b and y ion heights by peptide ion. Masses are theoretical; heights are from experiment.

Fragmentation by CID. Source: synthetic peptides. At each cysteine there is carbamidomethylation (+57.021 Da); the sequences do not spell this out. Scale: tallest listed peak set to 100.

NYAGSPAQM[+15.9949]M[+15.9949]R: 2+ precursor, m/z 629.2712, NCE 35
278.114 25 b2
322.154 2 y2
349.151 27 b3
383.173 9 y6²⁺
406.172 6 b4
426.689 3 y7²⁺
455.199 2 y8²⁺
469.190 6 y3
490.718 40 y9²⁺
493.204 31 b5
572.250 9 y10²⁺
597.248 17 y4
661.294 2 b7
668.285 2 y5
765.338 100 y6
789.353 2 b8
852.370 17 y7
909.392 60 y8
936.388 2 b9
980.429 44 y9
1083.423 2 b10

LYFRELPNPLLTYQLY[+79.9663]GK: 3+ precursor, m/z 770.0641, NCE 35
277.155 2 b2
344.657 1 y5²⁺
411.729 2 b6²⁺
424.223 1 b3
426.189 4 y6²⁺
447.164 39 y3
460.255 2 b7²⁺
476.712 3 y7²⁺
517.277 12 b8²⁺
533.254 7 y8²⁺
560.248 24 y4
565.803 30 b9²⁺
580.324 3 b4
589.797 1 y9²⁺
622.345 100 b10²⁺
638.323 29 y10²⁺
678.887 51 b11²⁺
688.307 19 y5
709.367 5 b5
729.411 36 b12²⁺
743.871 40 y12²⁺
810.943 4 b13²⁺
822.451 33 b6
851.370 39 y6
864.934 2 y14²⁺
874.972 28 b14²⁺
919.504 2 b7
931.514 36 b15²⁺
942.985 1 y15²⁺
952.418 90 y7
1016.519 11 y16²⁺
1033.547 44 b8
1053.029 40 b16²⁺
1065.502 54 y8
1081.540 2 b17²⁺
1130.599 1 b9
1178.586 4 y9
1243.683 6 b10
1275.638 5 y10
1356.767 5 b11

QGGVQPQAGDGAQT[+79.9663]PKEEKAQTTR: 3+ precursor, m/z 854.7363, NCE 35
342.177 5 b4
470.236 8 b5
505.273 2 y4
545.796 1 y9²⁺
576.310 2 y5
594.323 30 y10²⁺
684.830 6 y11²⁺
695.347 1 b7
704.405 3 y6
748.859 2 y12²⁺
766.384 2 b8
784.377 2 y13²⁺
812.888 35 y14²⁺
823.406 20 b9
833.448 4 y7
870.402 5 y15²⁺
898.912 22 y16²⁺
934.431 14 y17²⁺
938.433 3 b10
962.490 4 y8
998.460 56 y18²⁺
1029.468 5 b20²⁺
1046.987 100 y19²⁺
1093.497 1 b21²⁺
1111.016 5 y20²⁺
1160.550 1 y21²⁺
1187.638 5 y10
1189.061 4 y22²⁺
1624.769 3 y14

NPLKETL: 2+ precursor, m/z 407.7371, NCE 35
132.102 12 y1
212.103 14 b2
233.150 5 y2
302.189 3 y5²⁺
325.187 15 b3
342.190 8 b6²⁺
350.716 100 y6²⁺
362.192 9 y3
453.282 2 b4
490.287 36 y4
582.325 5 b5
603.371 33 y5
683.372 17 b6
700.424 5 y6

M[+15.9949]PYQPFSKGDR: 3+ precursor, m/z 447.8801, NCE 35
175.119 4 y1
245.095 4 b2
281.651 4 y5²⁺
347.167 6 y3
403.711 100 y7²⁺
408.159 2 b3
467.741 9 y8²⁺
536.217 2 b4
549.272 45 y9²⁺
562.294 6 y5
584.261 6 b10²⁺
597.799 57 y10²⁺
806.416 4 y7

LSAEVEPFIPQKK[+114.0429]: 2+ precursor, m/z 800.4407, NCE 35
261.156 2 y1
272.160 1 b3
389.251 7 y2
401.203 3 b4
486.287 2 y7²⁺
500.271 5 b5
517.309 1 y3
600.343 1 y9²⁺
614.362 100 y4
629.314 11 b6
664.864 2 y10²⁺
700.383 5 y11²⁺
726.367 1 b7
727.446 8 y5
743.899 31 y12²⁺
873.435 5 b8
874.515 3 y6
971.567 64 y7
986.519 43 b9
1083.572 2 b10
1100.610 18 y8
1199.678 5 y9
1211.631 3 b11
1339.726 2 b12

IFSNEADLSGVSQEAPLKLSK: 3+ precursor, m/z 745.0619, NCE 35
261.160 3 b2
550.819 2 y10²⁺
591.277 2 b5
628.864 4 y12²⁺
672.380 5 y13²⁺
685.461 2 y6
728.922 5 y14²⁺
756.498 1 y7
786.436 8 y15²⁺
821.954 21 y16²⁺
886.475 6 y17²⁺
943.497 10 y18²⁺
987.013 100 y19²⁺
1060.547 12 y20²⁺

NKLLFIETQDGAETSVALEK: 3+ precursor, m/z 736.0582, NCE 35
230.642 6 y4²⁺
235.160 4 b4²⁺
243.145 8 b2
276.155 12 y2
280.176 1 y5²⁺
308.694 3 b5²⁺
356.229 19 b3
365.237 3 b6²⁺
374.216 8 y7²⁺
389.239 24 y3
429.758 9 b7²⁺
460.277 52 y4
469.313 29 b4
474.256 10 y9²⁺
480.282 12 b8²⁺
544.311 30 b9²⁺
559.345 32 y5
560.280 21 y11²⁺
601.824 37 b10²⁺
616.382 53 b5
624.309 28 y12²⁺
630.335 31 b11²⁺
646.377 87 y6
665.854 65 b12²⁺
674.833 49 y13²⁺
729.466 44 b6
730.375 13 b13²⁺
739.354 6 y14²⁺
747.425 92 y7
780.899 40 b14²⁺
795.896 51 y15²⁺
824.415 17 b15²⁺
858.508 60 b7
869.431 27 y16²⁺
873.949 24 b16²⁺
876.467 100 y8
909.468 62 b17²⁺
925.973 18 y17²⁺
947.504 45 y9
959.556 28 b8
966.010 43 b18²⁺
982.515 50 y18²⁺
1004.526 61 y10
1030.531 23 b19²⁺
1046.562 17 y19²⁺
1087.615 16 b9
1119.553 32 y11
1202.642 6 b10
1247.611 4 y12
1259.663 2 b11
1330.700 2 b12
1477.702 2 y14

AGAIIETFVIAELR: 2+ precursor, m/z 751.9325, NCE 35
288.203 26 y2
313.187 24 b4
417.246 54 y3
424.255 4 y7²⁺
426.271 24 b5
488.283 83 y4
539.301 1 y9²⁺
555.314 19 b6
595.843 3 y10²⁺
601.367 59 y5
652.385 7 y11²⁺
656.361 23 b7
687.903 2 y12²⁺
700.435 66 y6
716.414 2 y13²⁺
803.430 25 b8
847.504 56 y7
902.498 37 b9
948.551 68 y8
1015.582 52 b10
1077.594 100 y9
1086.619 45 b11
1190.678 72 y10
1215.662 18 b12
1303.762 3 y11
1328.746 9 b13